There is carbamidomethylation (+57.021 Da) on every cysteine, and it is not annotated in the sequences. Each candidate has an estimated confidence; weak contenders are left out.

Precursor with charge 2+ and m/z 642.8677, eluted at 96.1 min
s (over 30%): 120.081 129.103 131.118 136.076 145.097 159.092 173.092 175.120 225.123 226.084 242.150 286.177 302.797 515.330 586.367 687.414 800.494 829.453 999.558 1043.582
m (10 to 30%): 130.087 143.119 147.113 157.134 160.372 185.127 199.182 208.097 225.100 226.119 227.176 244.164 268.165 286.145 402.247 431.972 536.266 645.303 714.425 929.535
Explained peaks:
175.120 → y1
402.247 → y3
515.330 → y4
586.367 → y5
687.414 → y6
800.494 → y7
929.535 → y8
1043.582 → y9
242.150 → b2
225.123 → b2-NH3
268.165 → int. LTA-H2O
286.177 → int. LTA
Top candidate: LQNELTALINR
Conf.: 0.99
Alternative assignments: none found
Modified residues: none
Calculated mass: 1283.7197 Da
Share of listed intensity explained: 41%
Bonds covered: 8 of 10
From protein: ATP-binding protein (PMI1372, B4EWK2)
Protein positions: 4-14
Organism: Proteus mirabilis
Neutral mass: 1283.721 Da
Residues whose order the peaks leave open: L1-Q2, I9-N10

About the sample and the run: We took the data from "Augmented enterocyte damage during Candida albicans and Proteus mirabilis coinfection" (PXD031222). The study's record names Candida albicans and Proteus mirabilis HI4320. Experimental condition: strain: HI4320; medium: KBM cell culture medium; treatment: none (unconditioned medium); time: 5 h. Digest: trypsin. Analysis was carried out on Q Exactive HF.